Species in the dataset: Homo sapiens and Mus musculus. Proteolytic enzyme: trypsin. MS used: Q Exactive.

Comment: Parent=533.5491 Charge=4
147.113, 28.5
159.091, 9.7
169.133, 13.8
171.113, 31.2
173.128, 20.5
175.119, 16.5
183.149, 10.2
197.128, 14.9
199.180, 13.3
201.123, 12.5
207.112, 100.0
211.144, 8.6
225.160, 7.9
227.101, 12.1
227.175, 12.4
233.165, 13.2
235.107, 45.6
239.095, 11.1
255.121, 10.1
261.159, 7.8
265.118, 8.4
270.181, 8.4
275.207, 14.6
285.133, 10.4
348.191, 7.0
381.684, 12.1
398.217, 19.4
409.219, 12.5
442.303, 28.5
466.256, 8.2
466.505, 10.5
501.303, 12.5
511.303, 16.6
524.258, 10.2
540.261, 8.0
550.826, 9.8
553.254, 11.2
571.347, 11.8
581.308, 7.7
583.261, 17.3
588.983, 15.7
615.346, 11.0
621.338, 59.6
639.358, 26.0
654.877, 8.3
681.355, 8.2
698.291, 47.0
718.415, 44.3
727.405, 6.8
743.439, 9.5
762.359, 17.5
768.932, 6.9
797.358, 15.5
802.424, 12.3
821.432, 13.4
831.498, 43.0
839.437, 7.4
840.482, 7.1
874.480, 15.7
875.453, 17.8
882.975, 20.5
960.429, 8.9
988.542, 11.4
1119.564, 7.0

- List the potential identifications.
  GLVPPMHLADILMKNPEKK
Assignment confidence: 99%

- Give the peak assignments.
  147.113 [y1+], 171.113 [b2+], 270.181 [b3+], 275.207 [y2+], 466.256 [y16++++], 466.505 [y16++++ isotope], 501.303 [y4+], 550.826 [y9++], 588.983 [y15+++], 615.346 [y5+], 621.338 [y16+++], 743.439 [y6+], 768.932 [y13++], 874.480 [y7+], 882.975 [y15++]